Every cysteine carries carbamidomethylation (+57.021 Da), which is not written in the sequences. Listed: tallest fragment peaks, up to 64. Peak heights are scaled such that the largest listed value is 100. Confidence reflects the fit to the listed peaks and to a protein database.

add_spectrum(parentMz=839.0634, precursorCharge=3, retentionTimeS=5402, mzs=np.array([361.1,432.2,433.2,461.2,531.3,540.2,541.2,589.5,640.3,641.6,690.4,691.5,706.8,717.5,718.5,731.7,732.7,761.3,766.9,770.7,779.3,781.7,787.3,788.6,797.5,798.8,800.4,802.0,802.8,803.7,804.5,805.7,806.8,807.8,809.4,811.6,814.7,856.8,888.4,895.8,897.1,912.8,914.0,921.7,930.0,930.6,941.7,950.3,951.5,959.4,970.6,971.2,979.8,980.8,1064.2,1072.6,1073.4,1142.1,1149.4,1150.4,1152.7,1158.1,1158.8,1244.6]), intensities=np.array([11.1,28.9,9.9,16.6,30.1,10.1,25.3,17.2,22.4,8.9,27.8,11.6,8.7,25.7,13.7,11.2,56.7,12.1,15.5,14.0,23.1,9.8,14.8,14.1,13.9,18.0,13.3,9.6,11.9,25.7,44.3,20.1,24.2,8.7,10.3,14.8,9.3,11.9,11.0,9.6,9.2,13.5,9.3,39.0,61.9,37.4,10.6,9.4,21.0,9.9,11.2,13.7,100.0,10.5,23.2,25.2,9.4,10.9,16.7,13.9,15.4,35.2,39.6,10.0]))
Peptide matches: {"SLGNWVCAAKFESNFNTQATNR": "high"}
Explained intensity: 38%
Stretches of unproven order: S1-L2, G3-N4, C7-A8, K10-E12, S13-N14, A19-R22
Interpreted peaks:
461.2 → y4
589.5 → y5
640.3 → b6-NH3
690.4 → y6
691.5 → y6 M+1
779.3 → y13^2
800.4 → b7-NH3
804.5 → y7
814.7 → y14^2
856.8 → b15^2
888.4 → b8
930.0 → y16^2
951.5 → y8
959.4 → b9
979.8 → y17^2
1072.6 → y18^2
1152.7 → y10
1158.1 → y20^2

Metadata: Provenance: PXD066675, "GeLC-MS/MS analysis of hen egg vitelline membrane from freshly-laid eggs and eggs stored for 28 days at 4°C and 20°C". Taxonomy: Gallus gallus. Conditions of this sample: strain: Lohmann Tradition laying hens; material: egg vitelline membrane; time: 28 days storage; treatment: storage at 4 °C. enzyme=trypsin. Instrument: LTQ Orbitrap Velos. Fragment masses are of low resolution, good to about 0.5 m/z.